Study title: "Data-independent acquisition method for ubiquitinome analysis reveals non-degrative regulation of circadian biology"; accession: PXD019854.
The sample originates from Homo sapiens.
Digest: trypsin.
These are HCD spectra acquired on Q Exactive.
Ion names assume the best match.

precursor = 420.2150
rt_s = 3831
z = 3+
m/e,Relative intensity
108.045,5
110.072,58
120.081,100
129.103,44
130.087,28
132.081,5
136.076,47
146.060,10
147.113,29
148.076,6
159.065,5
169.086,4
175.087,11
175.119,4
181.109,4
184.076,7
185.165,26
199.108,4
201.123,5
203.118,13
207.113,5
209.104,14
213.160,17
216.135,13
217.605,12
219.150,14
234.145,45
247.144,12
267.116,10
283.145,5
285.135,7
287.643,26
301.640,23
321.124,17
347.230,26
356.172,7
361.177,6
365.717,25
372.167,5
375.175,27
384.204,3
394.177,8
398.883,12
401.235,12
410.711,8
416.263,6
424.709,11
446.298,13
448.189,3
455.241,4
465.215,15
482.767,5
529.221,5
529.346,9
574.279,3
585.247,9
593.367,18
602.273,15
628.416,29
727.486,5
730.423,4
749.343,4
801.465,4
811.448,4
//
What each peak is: 147.113 y(1) +K; 234.145 y(2) +S; 347.230 y(3) +L; 446.298 y(4) +V; 593.367 y(5) +F; 730.423 y(6) +H; 365.717 y(6)++; 801.465 y(7) +A; 401.235 y(7)++; 482.767 y(8)++ +Y; 129.103 y(1)-H2O; 130.087 y(1)-NH3; 216.135 y(2)-H2O; 394.177 b(3)-CH4SO; 465.215 b(4)-CH4SO; 602.273 b(5)-CH4SO; 749.343 b(6)-CH4SO; 267.116 a(2); 398.883 p-CH4SO+++; 181.109 internal-AH-CO; 185.165 internal-VL-CO; 201.123 internal-LS; 209.104 internal-AH; 213.160 internal-VL; 219.150 internal-FV-CO; 247.144 internal-FV; 285.135 internal-HF; 356.172 internal-AHF; 372.167 internal-YAH; 384.204 internal-HFV; 455.241 internal-AHFV; 110.072 imm H; 120.081 imm F; 136.076 imm Y
Leading candidate: M[Oxidation]FYAHFVLSK (confidence 99%)
Monoisotopic mass: 1257.6216 Da
Error: +1.2 ppm
Cleavages seen: 8 of 9
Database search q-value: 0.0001
Species: Homo sapiens
Measured neutral mass: 1257.623 Da
Residues whose order the peaks leave open: M1-F2